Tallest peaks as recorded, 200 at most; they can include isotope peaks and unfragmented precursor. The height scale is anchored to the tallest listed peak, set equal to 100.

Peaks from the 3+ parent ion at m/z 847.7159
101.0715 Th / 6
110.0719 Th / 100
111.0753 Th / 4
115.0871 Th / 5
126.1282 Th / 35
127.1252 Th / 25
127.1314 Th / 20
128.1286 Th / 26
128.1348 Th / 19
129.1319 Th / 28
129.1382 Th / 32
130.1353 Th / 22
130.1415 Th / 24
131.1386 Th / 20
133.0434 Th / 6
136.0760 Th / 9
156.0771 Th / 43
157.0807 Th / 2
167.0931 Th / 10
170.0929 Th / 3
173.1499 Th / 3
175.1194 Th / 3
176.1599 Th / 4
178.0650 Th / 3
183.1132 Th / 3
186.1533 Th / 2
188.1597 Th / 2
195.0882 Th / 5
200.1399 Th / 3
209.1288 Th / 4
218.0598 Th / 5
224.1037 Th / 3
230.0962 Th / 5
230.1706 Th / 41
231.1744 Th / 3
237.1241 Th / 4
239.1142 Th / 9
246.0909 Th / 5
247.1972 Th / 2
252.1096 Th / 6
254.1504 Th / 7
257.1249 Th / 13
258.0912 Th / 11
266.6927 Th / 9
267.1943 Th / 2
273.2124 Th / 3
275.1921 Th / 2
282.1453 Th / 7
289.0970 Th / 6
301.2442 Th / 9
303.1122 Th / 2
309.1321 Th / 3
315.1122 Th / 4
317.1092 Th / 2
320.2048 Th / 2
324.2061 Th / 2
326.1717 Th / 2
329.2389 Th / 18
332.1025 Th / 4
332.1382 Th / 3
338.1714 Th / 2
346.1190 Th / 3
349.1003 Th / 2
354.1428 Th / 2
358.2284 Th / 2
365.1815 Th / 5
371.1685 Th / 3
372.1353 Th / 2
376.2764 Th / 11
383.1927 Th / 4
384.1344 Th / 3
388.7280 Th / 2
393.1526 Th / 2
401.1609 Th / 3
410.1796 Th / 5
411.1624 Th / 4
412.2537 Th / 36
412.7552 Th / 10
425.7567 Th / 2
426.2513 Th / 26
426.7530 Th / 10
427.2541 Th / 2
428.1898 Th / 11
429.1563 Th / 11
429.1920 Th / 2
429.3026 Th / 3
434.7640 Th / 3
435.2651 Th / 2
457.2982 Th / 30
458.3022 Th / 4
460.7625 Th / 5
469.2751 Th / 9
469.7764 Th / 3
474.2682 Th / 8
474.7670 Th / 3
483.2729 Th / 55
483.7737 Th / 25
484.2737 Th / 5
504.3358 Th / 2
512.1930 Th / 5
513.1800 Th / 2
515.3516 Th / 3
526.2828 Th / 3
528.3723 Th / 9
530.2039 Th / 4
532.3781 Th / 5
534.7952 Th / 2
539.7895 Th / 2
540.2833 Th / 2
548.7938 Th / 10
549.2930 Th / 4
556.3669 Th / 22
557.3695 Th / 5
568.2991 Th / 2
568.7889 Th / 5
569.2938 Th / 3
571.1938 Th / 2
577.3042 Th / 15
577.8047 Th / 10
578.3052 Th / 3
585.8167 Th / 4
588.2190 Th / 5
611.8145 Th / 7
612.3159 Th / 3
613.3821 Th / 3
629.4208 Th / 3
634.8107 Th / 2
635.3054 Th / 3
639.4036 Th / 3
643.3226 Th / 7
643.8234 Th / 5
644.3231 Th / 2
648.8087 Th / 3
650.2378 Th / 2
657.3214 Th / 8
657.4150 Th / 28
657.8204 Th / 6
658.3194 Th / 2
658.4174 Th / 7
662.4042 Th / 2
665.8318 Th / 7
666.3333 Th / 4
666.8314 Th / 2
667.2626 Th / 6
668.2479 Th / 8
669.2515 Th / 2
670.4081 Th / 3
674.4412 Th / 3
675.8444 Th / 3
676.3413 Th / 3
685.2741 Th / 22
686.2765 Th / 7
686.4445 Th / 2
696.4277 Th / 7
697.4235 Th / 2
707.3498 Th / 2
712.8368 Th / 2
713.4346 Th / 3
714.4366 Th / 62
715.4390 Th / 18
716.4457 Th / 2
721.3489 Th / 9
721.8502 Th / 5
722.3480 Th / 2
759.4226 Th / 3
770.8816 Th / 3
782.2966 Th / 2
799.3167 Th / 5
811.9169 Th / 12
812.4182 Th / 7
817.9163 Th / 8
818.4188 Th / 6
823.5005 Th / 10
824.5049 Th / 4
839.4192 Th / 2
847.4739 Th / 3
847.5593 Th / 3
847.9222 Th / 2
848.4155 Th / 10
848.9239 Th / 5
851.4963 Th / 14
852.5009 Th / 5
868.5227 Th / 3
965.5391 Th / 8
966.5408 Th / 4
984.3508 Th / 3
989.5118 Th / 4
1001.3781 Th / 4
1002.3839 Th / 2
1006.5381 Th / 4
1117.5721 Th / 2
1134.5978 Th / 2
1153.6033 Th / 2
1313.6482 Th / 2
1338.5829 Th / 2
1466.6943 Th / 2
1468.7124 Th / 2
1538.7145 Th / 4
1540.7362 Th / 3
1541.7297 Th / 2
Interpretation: [+229.1629]-VQVTGHNMGC[+57.0215]QVSDNPC[+57.0215]GNTH - almost certain, 99%
Formula: C98[13C]4H162N33[15N]O36S3 | Intensity explained: 75% | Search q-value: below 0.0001 | Species: Mus musculus | Neutral mass: 2540.126 Da
Interpreted peaks: 101.0715 (Imm-Q) | 110.0719 (Imm-H) | 111.0753 (Imm-H isotope) | 126.1282 (reporter) | 127.1252 (reporter) | 127.1314 (reporter) | 128.1286 (reporter) | 128.1348 (reporter) | 129.1319 (reporter) | 129.1382 (reporter) | 130.1353 (reporter) | 130.1415 (reporter) | 131.1386 (reporter) | 133.0434 (Imm-C(cam)) | 156.0771 (y(1)) | 157.0807 (y(1) isotope) | 167.0931 (int(GH-28)) | 195.0882 (int(GH)) | 218.0598 (int(GC[+57.0215])) | 230.0962 (int(PC[+57.0215]-28)) | 230.1706 (tag ion) | 231.1744 (tag ion isotope) | 239.1142 (y(2)-18) | 246.0909 (int(NM)) | 252.1096 (int(HN)) | 257.1249 (y(2)) | 258.0912 (int(PC[+57.0215])) | 289.0970 (int(C[+57.0215]Q)) | 301.2442 (a(1)) | 303.1122 (int(NMG)) | 309.1321 (int(GHN)) | 315.1122 (int(PC[+57.0215]G)) | 317.1092 (int(SDN)) | 329.2389 (b(1)) | 332.1025 (int(C[+57.0215]GN)) | 346.1190 (int(GC[+57.0215]Q)) | 349.1003 (int(MGC[+57.0215])) | 354.1428 (y(3)-17) | 371.1685 (y(3)) | 372.1353 (int(NPC[+57.0215])) | 410.1796 (y(4)-18) | 411.1624 (y(4)-17) | 426.2513 (b(6)^2+) | 426.7530 (b(6)^2+ isotope) | 427.2541 (b(6)^2+ 2nd isotope) | 428.1898 (y(4)) | 429.1563 (int(NPC[+57.0215]G)) | 429.1920 (y(4) isotope) | 429.3026 (a(2)) | 457.2982 (b(2)) | 458.3022 (b(2) isotope) | 474.2682 (b(7)-18^2+) | 474.7670 (b(7)-18^2+ isotope) | 483.2729 (b(7)^2+) | 483.7737 (b(7)^2+ isotope) | 484.2737 (b(7)^2+ 2nd isotope) | 528.3723 (a(3)) | 530.2039 (int(PC[+57.0215]GNT)) | 539.7895 (b(8)-18^2+) | 540.2833 (b(8)-17^2+) | 548.7938 (b(8)^2+) | 549.2930 (b(8)^2+ isotope) | 556.3669 (b(3)) | 557.3695 (b(3) isotope) | 568.2991 (b(9)-18^2+) | 568.7889 (b(9)-17^2+) | 569.2938 (b(9)-17^2+ isotope) | 571.1938 (y(5)-17) | 577.3042 (b(9)^2+) | 577.8047 (b(9)^2+ isotope) | 578.3052 (b(9)^2+ 2nd isotope) | 588.2190 (y(5)) | 629.4208 (a(4)) | 639.4036 (b(4)-18) | 648.8087 (b(10)-17^2+) | 657.3214 (b(10)^2+) | 657.4150 (b(4)) | 657.8204 (b(10)^2+ isotope) | 658.3194 (b(10)^2+ 2nd isotope) | 658.4174 (b(4) isotope) | 667.2626 (y(6)-18) | 668.2479 (y(6)-17) | 669.2515 (y(6)-17 isotope) | 685.2741 (y(6)) | 686.2765 (y(6) isotope) | 686.4445 (a(5)) | 696.4277 (b(5)-18) | 712.8368 (b(11)-17^2+) | 714.4366 (b(5)) | 715.4390 (b(5) isotope) | 716.4457 (b(5) 2nd isotope) | 721.3489 (b(11)^2+) | 721.8502 (b(11)^2+ isotope) | 722.3480 (b(11)^2+ 2nd isotope) | 770.8816 (b(12)^2+) | 782.2966 (y(7)-17) | 799.3167 (y(7)) | 823.5005 (a(6)) | 824.5049 (a(6) isotope) | 851.4963 (b(6)) | 852.5009 (b(6) isotope) | 965.5391 (b(7)) | 966.5408 (b(7) isotope) | 984.3508 (y(9)-17) | 1001.3781 (y(9)) | 1002.3839 (y(9) isotope) | 1153.6033 (b(9))

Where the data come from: The sample was prepared from Mus musculus. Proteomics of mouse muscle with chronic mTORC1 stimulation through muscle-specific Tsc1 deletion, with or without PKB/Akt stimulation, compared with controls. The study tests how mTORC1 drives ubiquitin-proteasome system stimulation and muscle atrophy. Recorded for this sample: material: skeletal muscle. Proteolytic enzyme: trypsin. The peptides were measured on Q Exactive HF.